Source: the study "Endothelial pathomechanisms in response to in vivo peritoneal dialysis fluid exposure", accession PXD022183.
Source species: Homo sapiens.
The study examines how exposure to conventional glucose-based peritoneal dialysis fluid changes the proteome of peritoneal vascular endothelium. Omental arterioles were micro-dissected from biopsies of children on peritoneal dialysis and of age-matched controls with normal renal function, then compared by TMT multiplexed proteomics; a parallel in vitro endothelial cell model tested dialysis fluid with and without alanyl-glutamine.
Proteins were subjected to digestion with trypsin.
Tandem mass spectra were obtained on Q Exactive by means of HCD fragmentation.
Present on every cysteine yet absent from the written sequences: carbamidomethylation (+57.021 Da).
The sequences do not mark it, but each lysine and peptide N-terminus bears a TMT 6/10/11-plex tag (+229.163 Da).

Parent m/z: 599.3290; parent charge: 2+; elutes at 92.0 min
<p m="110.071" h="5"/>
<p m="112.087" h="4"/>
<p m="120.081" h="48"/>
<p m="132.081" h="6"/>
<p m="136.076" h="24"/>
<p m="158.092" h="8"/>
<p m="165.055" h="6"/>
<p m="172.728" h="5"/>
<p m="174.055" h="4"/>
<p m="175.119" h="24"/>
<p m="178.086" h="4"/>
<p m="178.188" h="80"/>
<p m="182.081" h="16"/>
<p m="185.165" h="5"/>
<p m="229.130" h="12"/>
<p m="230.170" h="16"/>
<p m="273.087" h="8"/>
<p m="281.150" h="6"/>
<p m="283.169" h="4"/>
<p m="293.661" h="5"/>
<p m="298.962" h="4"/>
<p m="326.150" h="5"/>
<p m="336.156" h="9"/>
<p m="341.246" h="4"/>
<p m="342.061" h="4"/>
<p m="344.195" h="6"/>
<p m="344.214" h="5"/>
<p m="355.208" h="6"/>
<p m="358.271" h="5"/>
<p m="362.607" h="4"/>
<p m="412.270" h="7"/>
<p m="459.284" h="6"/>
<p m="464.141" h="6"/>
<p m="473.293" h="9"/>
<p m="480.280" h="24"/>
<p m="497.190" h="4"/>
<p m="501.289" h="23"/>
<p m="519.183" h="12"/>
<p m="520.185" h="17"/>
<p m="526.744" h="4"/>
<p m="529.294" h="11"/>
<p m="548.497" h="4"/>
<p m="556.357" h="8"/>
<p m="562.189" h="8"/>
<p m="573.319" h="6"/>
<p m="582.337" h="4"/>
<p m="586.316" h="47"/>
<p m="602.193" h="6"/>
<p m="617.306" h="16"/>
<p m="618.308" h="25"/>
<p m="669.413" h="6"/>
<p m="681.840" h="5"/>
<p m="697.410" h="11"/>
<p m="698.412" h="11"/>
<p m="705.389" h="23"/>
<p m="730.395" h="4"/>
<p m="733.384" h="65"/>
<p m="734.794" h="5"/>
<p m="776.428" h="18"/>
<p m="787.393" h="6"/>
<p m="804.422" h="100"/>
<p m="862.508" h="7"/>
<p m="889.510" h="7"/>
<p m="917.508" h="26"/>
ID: NGQGFALVY
Certainty: secure, 99%
Not ruled out: nothing close
Modified residues: only the fixed ones
Molecular formula: C53[13C]4H85N12[15N]O15
Monoisotopic mass: 1196.6393 Da
Mass error: +3.5 ppm
Explained intensity: 47%
Cleavages seen: 7 of 8
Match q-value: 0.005
Measured neutral mass: 1196.643 Da
Order not shown by the fragments: G2-Q3
Peaks accounted for:
120.081 → F immonium
136.076 → Y immonium
182.081 → y1
230.170 → tag ion
281.150 → y2
344.214 → b1
529.294 → b3
586.316 → b4
705.389 → a5
733.384 → b5
776.428 → a6
787.393 → b6-NH3
804.422 → b6
889.510 → a7
917.508 → b7